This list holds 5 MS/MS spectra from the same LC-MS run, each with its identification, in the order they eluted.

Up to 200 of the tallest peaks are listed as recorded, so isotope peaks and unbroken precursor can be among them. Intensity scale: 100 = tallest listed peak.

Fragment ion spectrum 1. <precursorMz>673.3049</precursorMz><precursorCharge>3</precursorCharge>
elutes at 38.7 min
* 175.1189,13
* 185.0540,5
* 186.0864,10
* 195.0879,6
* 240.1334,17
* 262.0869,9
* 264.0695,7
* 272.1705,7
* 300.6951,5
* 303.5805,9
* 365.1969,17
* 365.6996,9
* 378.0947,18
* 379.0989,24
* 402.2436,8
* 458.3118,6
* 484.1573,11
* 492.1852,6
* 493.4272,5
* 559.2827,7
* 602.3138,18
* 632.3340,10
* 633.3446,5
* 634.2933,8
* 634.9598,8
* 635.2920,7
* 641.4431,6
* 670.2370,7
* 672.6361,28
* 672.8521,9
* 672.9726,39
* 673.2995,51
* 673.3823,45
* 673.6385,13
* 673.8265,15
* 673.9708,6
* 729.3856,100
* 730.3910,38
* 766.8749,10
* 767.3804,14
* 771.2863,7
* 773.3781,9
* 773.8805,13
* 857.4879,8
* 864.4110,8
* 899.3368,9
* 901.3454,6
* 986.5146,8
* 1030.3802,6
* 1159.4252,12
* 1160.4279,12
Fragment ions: y1 +R at 175.1189 | y3 +LN at 402.2436 | y5 +TE at 632.3340 | y6 +P at 729.3856 | y6++ at 365.1969 | y7 +K at 857.4879 | y8 +E at 986.5146 | y9++ +M at 559.2827 | y12++ +WTQ at 766.8749 | y15+++ +C(pam)GH at 634.2933 | b4 at 484.1573 | b5 +W at 670.2370 | b6 +T at 771.2863 | b7 +Q at 899.3368 | b8 +M at 1030.3802 | b9 +E at 1159.4252 | a2 at 262.0869 | precursor+++ at 672.6361 | GH internal at 195.0879 | y6++ isotope at 365.6996 | precursor+++ isotope at 672.9726 | y6 isotope at 730.3910 | y12++ isotope at 767.3804 | b9 isotope at 1160.4279
Top hit: DC(pam)GHWTQMEKPTELNR selected as M+2
Confidence: 0.98
Other candidates: nothing close
Share of listed intensity explained: 54%; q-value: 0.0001

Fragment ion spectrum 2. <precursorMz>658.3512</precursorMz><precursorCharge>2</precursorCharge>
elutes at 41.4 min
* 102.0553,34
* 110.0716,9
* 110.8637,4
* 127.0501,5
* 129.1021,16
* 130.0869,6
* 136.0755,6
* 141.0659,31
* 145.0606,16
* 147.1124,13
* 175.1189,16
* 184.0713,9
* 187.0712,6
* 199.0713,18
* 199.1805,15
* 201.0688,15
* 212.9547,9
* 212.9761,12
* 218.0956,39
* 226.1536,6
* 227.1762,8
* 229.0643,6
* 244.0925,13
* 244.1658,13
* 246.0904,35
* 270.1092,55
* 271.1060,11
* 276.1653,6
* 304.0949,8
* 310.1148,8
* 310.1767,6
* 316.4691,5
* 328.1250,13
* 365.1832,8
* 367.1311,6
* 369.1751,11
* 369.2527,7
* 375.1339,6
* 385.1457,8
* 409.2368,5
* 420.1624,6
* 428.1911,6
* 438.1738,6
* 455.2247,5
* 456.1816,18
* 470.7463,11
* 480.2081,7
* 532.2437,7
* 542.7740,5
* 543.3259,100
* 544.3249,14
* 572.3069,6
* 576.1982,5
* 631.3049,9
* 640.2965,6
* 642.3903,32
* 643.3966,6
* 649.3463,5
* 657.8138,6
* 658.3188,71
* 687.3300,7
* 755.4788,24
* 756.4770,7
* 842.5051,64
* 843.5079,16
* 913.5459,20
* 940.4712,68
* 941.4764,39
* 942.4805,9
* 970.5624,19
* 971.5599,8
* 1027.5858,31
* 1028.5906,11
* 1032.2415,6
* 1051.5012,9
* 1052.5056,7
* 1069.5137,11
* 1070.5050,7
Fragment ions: y1 +R at 175.1189 | y2 +T at 276.1653 | y5 +PAV at 543.3259 | y6 +V at 642.3903 | y7 +L at 755.4788 | y8 +S at 842.5051 | y9 +A at 913.5459 | y10 +G at 970.5624 | y11 +G at 1027.5858 | b2 +GS at 145.0606 | b2-H2O at 127.0501 | b3-H2O at 184.0713 | b4-H2O at 271.1060 | b5-H2O at 328.1250 | b6-H2O at 385.1457 | b7-H2O at 456.1816 | precursor-H2O++ at 649.3463 | y5 isotope at 544.3249 | y6 isotope at 643.3966 | y7 isotope at 756.4770 | y8 isotope at 843.5079 | y10 isotope at 971.5599 | y11 isotope at 1028.5906
Top hit: GSGSGGASLVPAVTR
Confidence: 0.99
Other candidates: nothing close
Share of listed intensity explained: 38%; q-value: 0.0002

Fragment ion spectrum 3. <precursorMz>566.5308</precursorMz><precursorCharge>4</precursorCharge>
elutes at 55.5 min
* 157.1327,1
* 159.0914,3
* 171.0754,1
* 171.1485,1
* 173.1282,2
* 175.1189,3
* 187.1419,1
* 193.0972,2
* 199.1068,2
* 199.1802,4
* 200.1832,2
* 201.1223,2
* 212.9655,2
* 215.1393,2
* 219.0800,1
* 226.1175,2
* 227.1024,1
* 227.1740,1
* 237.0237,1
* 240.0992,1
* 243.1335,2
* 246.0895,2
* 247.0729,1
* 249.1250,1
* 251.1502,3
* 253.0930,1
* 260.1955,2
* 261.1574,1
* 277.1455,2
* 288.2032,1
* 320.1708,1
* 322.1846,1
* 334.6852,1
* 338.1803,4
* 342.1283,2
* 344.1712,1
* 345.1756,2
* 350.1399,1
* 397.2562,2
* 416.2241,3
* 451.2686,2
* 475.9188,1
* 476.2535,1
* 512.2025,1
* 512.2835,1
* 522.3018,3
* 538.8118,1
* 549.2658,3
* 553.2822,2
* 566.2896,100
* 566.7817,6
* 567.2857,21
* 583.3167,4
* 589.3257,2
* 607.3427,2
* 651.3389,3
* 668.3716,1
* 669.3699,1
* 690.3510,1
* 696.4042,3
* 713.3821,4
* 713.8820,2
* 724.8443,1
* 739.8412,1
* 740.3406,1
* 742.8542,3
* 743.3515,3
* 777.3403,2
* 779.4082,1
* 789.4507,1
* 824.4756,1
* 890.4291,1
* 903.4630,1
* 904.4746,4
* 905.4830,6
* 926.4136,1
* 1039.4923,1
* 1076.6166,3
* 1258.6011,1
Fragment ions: y2 +IK at 260.1955 | y3 +H at 397.2562 | y4 +D at 512.2835 | y5 +A at 583.3167 | y6 +L at 696.4042 | y7 +Q at 824.4756 | y11 at 1258.6011 | y13++ +PE at 742.8542 | b2 +SI at 201.1223 | b3 +H at 338.1803 | b4 +L at 451.2686 | b5 +A at 522.3018 | b6 +E at 651.3389 | b7 +Q at 779.4082 | b3-H2O at 320.1708 | a2 at 173.1282 | HLA internal at 322.1846 | PED internal at 342.1283 | y13++ isotope at 743.3515
Top hit: SIHLAEQPEDSTMQLADHIK
Confidence: 0.99
Other candidates: nothing close
Share of listed intensity explained: 15%; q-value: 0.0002

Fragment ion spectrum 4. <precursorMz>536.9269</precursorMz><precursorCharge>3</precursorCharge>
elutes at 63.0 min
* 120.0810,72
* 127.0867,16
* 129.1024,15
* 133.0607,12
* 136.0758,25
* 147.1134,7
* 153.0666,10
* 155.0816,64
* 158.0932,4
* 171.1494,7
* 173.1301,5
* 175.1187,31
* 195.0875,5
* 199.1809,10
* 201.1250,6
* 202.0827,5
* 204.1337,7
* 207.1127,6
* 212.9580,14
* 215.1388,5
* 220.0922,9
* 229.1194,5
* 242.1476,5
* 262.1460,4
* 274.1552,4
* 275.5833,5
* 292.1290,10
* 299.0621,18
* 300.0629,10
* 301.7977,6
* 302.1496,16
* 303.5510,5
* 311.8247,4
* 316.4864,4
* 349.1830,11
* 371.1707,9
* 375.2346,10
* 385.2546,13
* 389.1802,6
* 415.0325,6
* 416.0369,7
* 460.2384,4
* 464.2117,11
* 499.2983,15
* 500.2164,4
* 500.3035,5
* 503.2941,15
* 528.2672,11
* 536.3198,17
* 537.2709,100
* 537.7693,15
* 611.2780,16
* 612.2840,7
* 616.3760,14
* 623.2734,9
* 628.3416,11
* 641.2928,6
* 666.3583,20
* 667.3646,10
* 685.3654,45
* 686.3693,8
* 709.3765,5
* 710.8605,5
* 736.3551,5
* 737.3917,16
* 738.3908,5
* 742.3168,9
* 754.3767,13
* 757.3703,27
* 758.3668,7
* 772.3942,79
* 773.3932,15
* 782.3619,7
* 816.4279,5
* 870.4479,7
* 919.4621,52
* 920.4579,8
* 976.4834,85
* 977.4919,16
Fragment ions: y1 +R at 175.1187 | y2 +S at 262.1460 | y3 +S at 349.1830 | y4 +N(deam) at 464.2117 | y5 +F at 611.2780 | y6 +M at 742.3168 | b6 at 641.2928 | b7 +I at 754.3767 | y1-NH3 at 158.0932 | b6-H2O at 623.2734 | b7-H2O at 736.3551 | imm. F at 120.0810 | y5 isotope at 612.2840
Top hit: THDSVTILMFN(deam)SSR
Confidence: 0.99
Other candidates: nothing close
Share of listed intensity explained: 17%; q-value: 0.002

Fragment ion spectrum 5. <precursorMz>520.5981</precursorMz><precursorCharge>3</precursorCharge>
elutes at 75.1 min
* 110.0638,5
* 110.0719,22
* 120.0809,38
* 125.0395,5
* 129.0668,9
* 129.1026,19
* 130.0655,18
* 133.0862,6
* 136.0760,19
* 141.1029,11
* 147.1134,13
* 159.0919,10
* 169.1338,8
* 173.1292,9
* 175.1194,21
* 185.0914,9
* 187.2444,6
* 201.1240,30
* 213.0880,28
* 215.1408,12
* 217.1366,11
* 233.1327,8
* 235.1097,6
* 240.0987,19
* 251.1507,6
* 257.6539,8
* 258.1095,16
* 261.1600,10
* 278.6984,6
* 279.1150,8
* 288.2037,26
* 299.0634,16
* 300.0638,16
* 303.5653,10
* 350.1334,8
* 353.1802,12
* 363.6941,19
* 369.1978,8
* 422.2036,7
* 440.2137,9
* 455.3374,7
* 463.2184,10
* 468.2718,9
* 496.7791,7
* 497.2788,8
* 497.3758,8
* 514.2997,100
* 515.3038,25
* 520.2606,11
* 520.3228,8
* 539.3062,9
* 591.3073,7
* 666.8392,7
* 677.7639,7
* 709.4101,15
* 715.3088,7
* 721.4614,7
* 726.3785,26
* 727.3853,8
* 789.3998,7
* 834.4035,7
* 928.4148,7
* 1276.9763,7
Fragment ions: y1 +R at 175.1194 | y2 +L at 288.2037 | y4 +PE at 514.2997 | y4++ at 257.6539 | y6 +PD at 726.3785 | y6++ at 363.6941 | b2 +EQ at 258.1095 | b2-H2O at 240.0987 | b3-H2O at 353.1802 | b4-H2O at 440.2137 | precursor+++ at 520.2606 | SFD internal at 350.1334 | LSFD internal at 463.2184 | imm. F at 120.0809 | y4 isotope at 515.3038 | y6 isotope at 727.3853
Top hit: EQLSFDLPDPELR selected as M+1
Confidence: 0.90
Other candidates: nothing close
Share of listed intensity explained: 42%; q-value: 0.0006

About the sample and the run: Source organism: Bos taurus. Protein cleavage by trypsin. For these measurements the instrument was Q Exactive HF.